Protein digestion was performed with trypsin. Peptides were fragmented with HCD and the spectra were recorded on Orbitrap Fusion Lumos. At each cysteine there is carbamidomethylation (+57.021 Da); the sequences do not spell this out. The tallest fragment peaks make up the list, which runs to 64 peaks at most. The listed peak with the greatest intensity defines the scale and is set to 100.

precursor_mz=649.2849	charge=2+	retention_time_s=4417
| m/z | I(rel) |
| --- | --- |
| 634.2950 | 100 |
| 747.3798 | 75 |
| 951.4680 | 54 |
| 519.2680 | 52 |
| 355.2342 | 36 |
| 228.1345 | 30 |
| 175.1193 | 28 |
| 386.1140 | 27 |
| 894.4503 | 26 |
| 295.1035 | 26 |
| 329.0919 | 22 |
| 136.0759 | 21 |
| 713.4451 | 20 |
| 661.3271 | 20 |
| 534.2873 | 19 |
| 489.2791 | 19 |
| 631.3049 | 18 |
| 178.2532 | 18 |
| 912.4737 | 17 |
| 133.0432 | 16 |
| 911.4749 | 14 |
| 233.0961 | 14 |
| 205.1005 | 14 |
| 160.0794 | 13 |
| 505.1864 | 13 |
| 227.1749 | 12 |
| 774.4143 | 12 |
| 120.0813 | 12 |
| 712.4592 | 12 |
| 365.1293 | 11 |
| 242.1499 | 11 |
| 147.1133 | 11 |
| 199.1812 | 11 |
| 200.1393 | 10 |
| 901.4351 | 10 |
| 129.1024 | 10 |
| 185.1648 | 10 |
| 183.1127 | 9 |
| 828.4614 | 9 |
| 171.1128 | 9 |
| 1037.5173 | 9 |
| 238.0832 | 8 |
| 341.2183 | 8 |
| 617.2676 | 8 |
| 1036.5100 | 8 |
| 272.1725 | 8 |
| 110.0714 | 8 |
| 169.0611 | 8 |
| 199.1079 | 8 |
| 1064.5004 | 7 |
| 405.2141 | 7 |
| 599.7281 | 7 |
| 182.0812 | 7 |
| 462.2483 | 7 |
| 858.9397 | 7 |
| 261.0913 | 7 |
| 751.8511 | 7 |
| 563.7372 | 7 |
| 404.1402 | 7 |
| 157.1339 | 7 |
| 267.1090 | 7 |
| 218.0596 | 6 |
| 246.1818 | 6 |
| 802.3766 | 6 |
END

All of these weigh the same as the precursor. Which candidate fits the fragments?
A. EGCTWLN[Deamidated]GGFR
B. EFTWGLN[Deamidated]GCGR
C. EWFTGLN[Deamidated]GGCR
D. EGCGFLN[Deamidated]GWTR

D - EGCGFLN[Deamidated]GWTR. Number of matched b and y ions: 2 for A, 1 for B, 1 for C and 7 for D.

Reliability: secure, 99%
Fragment annotation: 120.0813 [Imm-F] | 133.0432 [Imm-C(cam)] | 169.0611 [b2-H2O] | 175.1193 [y1] | 218.0596 [internal GC] | 329.0919 [b3-H2O] | 365.1293 [internal CGF] | 386.1140 [b4-H2O] | 462.2483 [y3] | 519.2680 [y4] | 617.2676 [y5-NH3] | 634.2950 [y5] | 747.3798 [y6] | 894.4503 [y7] | 951.4680 [y8]